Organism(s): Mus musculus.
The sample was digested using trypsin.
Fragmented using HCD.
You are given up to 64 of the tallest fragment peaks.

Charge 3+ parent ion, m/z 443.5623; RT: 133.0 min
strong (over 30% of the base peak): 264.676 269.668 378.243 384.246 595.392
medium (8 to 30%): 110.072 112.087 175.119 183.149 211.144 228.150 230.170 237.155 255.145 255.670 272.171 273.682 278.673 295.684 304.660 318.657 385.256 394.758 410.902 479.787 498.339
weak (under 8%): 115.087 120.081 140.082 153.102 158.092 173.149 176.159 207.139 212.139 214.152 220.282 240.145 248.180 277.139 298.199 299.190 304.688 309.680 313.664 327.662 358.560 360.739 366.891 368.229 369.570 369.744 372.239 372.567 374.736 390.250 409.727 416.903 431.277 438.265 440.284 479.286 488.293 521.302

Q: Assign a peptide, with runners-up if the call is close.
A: (tmt)-S(ph)RT(ph)PLLPR, 0.99

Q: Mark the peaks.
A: 595.392 -> y5; 255.145 -> y2-NH3; 272.171 -> y2; 318.657 -> b3-H3PO4^2+; 175.119 -> y1; 228.150 -> b2-H3PO4^2+; 385.256 -> y3; 498.339 -> y4; 410.902 -> p-H3PO4^3+; 112.087 -> imm R-NH3; 230.170 -> tag ion; 158.092 -> y1-NH3; 298.199 -> y5^2+; 368.229 -> y3-NH3; 277.139 -> b2^2+